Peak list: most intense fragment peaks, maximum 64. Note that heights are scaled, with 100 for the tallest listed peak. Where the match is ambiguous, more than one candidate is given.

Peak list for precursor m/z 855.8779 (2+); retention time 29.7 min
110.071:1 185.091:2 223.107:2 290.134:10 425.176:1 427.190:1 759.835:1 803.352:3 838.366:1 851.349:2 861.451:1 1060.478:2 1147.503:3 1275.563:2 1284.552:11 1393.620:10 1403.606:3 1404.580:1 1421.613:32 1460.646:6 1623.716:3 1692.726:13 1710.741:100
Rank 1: SYGQQSSFRQDHPSS (99%)
PTMs: none
Elemental formula: C71H103N23O27
Theoretical neutral mass: 1709.7394 Da
Error: +1.1 ppm
Matched intensity: 90%
From protein: RNA-binding protein EWS (EWSR1, Q01844)
Residues: 260-274
Residues whose order the peaks leave open: G3-Q4, S7-D11
Fragment matches:
| m/z | ion |
|---|---|
| 290.134 | y3 |
| 427.190 | y4 |
| 1060.478 | y9 |
| 1147.503 | y10 |
| 1275.563 | y11 |
| 1460.646 | y13 |
| 1623.716 | y14 |
| 1284.552 | b11 |
| 1421.613 | b12 |
| 759.835 | b13^2 |
| 803.352 | b14^2 |
| 1404.580 | b12-NH3 |
| 223.107 | a2 |
| 1393.620 | a12 |
| 1710.741 | parent |
| 110.071 | immonium H |

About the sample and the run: Sample details: organism: Homo sapiens infected with Mycobacterium bovis BCG; strain: THP-1; material: macrophage-like cells (PMA-differentiated); treatment: infection with BCG-GFP; extract: HLA class I-bound peptides (W6/32 immunoprecipitation); fraction: pooled odd HPLC fractions. No protease step here; the peptides were measured undigested. The peptides were measured on Orbitrap Fusion Lumos.